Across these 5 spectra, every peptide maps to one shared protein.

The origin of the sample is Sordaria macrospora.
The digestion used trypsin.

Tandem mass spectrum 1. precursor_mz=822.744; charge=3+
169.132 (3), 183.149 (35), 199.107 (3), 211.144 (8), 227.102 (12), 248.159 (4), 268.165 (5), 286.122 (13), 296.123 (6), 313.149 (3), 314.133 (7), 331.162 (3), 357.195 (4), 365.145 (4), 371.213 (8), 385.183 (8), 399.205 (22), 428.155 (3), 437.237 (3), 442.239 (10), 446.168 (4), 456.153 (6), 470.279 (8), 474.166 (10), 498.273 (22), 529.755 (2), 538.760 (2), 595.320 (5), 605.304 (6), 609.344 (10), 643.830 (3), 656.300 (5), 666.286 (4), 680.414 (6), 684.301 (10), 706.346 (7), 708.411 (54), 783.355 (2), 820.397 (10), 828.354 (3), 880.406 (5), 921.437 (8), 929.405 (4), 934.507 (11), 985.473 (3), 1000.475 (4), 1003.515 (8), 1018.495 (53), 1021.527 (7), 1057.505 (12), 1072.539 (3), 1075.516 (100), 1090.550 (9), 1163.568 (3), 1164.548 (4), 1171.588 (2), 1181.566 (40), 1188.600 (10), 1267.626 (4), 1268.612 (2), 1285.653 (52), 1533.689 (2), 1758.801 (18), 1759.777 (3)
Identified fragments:
  248.159 y2 +TK
  442.239 y4 +GH
  605.304 y5 +Y
  706.346 y6 +T
  820.397 y7 +N
  921.437 y8 +T
  1018.495 y9 +P
  1075.516 y10 +G
  1188.600 y11 +I
  1285.653 y12 +P
  1758.801 y16
  498.273 b5
  595.320 b6 +P
  708.411 b7 +I
  934.507 b9 +PE
  1021.527 b10 +S
  1181.566 b11 +C(+57.02)
  1000.475 y9-H2O
  1057.505 y10-H2O
  529.755 y10-NH3²⁺
  1267.626 y12-H2O
  1268.612 y12-NH3
  1003.515 b10-H2O
  1163.568 b11-H2O
  169.132 a2
  470.279 a5
  680.414 a7
  183.149 internal IP-CO
  199.107 internal PT
  211.144 internal IP
  227.102 internal PE
  268.165 internal PIG
  286.122 internal PGM
  296.123 internal PES-H2O
  313.149 internal PTN
  314.133 internal PES
  399.205 internal PGMI
  437.237 internal PIPE
  474.166 internal PESC(+57.02)
  609.344 internal PGMIPI
  684.301 internal PIPESC(+57.02)
Rank 1: VPGMIPIPESC(+57.02)PIGPTNTYGHTK (confidence 0.98)

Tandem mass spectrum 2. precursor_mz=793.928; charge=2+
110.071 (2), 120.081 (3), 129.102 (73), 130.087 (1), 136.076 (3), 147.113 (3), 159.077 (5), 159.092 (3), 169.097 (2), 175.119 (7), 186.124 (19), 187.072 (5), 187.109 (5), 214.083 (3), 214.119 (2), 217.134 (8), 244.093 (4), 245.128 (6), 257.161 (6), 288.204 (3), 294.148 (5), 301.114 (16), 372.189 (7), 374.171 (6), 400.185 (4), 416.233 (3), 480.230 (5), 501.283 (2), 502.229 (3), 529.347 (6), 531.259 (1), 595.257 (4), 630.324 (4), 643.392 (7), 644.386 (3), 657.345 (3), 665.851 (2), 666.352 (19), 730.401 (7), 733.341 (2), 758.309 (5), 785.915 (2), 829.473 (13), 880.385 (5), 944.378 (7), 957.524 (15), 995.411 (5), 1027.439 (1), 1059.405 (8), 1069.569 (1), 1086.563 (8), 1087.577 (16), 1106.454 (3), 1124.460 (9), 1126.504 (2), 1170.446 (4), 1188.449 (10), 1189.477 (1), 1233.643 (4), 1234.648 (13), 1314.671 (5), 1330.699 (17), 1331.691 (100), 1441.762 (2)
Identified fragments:
  175.119 y1 +R
  288.204 y2 +L
  529.347 y5 +GAL
  643.392 y6 +N
  829.473 y7 +W
  957.524 y8 +Q
  1086.563 y9 +E
  1233.643 y10 +F
  1330.699 y11 +P
  665.851 y11²⁺
  257.161 b3 +AGK
  501.283 b5 +PF
  630.324 b6 +E
  657.345 y11-NH3²⁺
  1441.762 y12-NH3
  120.081 Imm-F
  159.092 Imm-W
Rank 1: AGKPFEQWNGALLR (confidence 0.99)

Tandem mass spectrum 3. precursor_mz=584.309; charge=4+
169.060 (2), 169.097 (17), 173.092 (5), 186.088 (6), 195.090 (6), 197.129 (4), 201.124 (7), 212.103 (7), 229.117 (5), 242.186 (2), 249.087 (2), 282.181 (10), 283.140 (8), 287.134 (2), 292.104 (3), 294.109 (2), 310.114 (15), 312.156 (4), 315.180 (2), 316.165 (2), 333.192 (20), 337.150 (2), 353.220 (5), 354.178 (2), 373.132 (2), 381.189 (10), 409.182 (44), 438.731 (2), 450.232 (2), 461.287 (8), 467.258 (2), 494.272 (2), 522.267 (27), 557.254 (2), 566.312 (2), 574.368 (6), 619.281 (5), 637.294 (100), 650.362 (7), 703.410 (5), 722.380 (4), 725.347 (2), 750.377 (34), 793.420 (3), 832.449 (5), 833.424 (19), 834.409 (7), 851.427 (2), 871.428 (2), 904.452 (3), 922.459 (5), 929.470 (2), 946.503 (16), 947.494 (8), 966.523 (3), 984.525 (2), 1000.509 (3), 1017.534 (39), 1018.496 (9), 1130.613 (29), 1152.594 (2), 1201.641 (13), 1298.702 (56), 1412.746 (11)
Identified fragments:
  333.192 y2 +WK
  461.287 y3 +K
  574.368 y4 +L
  703.410 y5 +E
  832.449 y6 +E
  946.503 y7 +N
  1017.534 y8 +A
  1130.613 y9 +L
  1201.641 y10 +A
  1298.702 y11 +P
  1412.746 y12 +N
  195.090 b2 +HG
  310.114 b3 +D
  409.182 b4 +V
  522.267 b5 +L
  637.294 b6 +D
  750.377 b7 +L
  851.427 b8 +T
  922.459 b9 +A
  315.180 y2-H2O
  316.165 y2-NH3
  929.470 y7-NH3
  1000.509 y8-NH3
  292.104 b3-H2O
  619.281 b6-H2O
  833.424 b8-H2O
  904.452 b9-H2O
  1018.496 b10-H2O
  381.189 a4
  494.272 a5
  722.380 a7
  169.097 internal PA
  173.092 internal TA
  186.088 internal AN
  201.124 internal LD-CO
  212.103 internal NP
  229.117 internal LD
  242.186 internal LK
  282.181 internal PAL
  283.140 internal ANP
  287.134 internal TAN
  353.220 internal PALA
  354.178 internal ANPA
  373.132 internal NEE
  467.258 internal PALAN
Rank 1: HGDVLDLTANPALANEELKWK (confidence 0.99)

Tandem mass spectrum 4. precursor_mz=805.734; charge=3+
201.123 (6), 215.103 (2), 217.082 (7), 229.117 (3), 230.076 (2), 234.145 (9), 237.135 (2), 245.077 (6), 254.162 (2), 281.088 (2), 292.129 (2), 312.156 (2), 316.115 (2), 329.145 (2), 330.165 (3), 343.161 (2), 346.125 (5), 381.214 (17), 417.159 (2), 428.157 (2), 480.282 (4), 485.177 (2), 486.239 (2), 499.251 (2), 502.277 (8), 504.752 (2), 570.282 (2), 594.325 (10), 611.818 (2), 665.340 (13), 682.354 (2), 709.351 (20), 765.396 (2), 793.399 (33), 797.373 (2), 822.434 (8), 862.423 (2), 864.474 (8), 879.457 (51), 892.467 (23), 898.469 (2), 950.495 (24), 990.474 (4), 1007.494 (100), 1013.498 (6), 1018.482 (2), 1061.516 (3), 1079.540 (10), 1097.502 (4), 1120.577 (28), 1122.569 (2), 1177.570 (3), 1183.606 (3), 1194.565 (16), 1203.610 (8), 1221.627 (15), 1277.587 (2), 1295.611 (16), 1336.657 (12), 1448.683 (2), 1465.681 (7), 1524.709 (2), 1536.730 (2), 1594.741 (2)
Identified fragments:
  234.145 y2 +SK
  381.214 y3 +F
  480.282 y4 +V
  594.325 y5 +N
  709.351 y6 +D
  822.434 y7 +L
  879.457 y8 +G
  950.495 y9 +A
  1079.540 y10 +E
  1194.565 y11 +D
  1295.611 y12 +T
  254.162 b2 +RP
  502.277 b4 +TF
  665.340 b5 +Y
  793.399 b6 +Q
  892.467 b7 +V
  1007.494 b8 +D
  1120.577 b9 +I
  1221.627 b10 +T
  1336.657 b11 +D
  1536.730 b13 +EA
  797.373 b14²⁺ +G
  862.423 y8-NH3
  237.135 b2-NH3
  990.474 b8-NH3
  1203.610 b10-H2O
  864.474 a7
  201.123 internal DI-CO
  215.103 internal VD
  217.082 internal TD
  229.117 internal DI
  230.076 internal DN
  245.077 internal DE
  292.129 internal YQ
  312.156 internal DIT-H2O
  316.115 internal DEA
  329.145 internal DNV
  330.165 internal DIT
  343.161 internal QVD
  346.125 internal TDE
  417.159 internal TDEA
Rank 1: RPTFYQVDITDEAGLDNVFSK (confidence 0.99)

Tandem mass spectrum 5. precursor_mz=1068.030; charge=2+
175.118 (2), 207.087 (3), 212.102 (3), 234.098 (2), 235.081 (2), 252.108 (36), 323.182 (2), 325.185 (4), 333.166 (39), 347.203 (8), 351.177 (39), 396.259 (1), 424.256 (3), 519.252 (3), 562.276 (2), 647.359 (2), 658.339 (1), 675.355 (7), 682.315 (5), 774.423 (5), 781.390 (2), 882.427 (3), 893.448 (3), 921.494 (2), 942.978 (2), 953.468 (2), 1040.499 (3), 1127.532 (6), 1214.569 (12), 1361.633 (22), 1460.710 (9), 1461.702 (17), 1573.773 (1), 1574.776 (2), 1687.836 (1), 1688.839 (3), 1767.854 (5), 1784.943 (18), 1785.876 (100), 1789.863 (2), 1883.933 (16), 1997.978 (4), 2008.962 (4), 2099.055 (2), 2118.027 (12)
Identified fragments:
  175.118 y1 +R
  347.203 y3 +AT
  519.252 y5 +GD
  682.315 y6 +Y
  781.390 y7 +V
  882.427 y8 +T
  953.468 y9 +A
  1040.499 y10 +S
  1127.532 y11 +S
  1214.569 y12 +S
  1361.633 y13 +F
  1460.710 y14 +V
  1573.773 y15 +I
  1687.836 y16 +N
  1883.933 y18 +VP
  1997.978 y19 +N
  252.108 b2 +HN
  351.177 b3 +V
  562.276 b5 +PN
  675.355 b6 +I
  774.423 b7 +V
  921.494 b8 +F
  1767.854 y17-NH3
  234.098 b2-H2O
  235.081 b2-NH3
  333.166 b3-H2O
  658.339 b6-NH3
  323.182 a3
  647.359 a6
  212.102 internal PN
  325.185 internal PNI
  424.256 internal VPNI
  1574.776 y15 isotope
Rank 1: HNVPNIVFSSSATVYGDATR (confidence 0.99)

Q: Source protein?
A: UDP-glucose 4-epimerase (SMACR_01166, A0A8S8ZHJ5).

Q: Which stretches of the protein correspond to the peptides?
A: RPTFYQVDITDEAGLDNVFSK (54-74), HNVPNIVFSSSATVYGDATR (118-137), VPGMIPIPESCPIGPTNTYGHTK (138-160), AGKPFEQWNGALLR (181-194), HGDVLDLTANPALANEELKWK (312-332).

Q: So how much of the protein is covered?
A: 99 of the 375 residues, or 26%.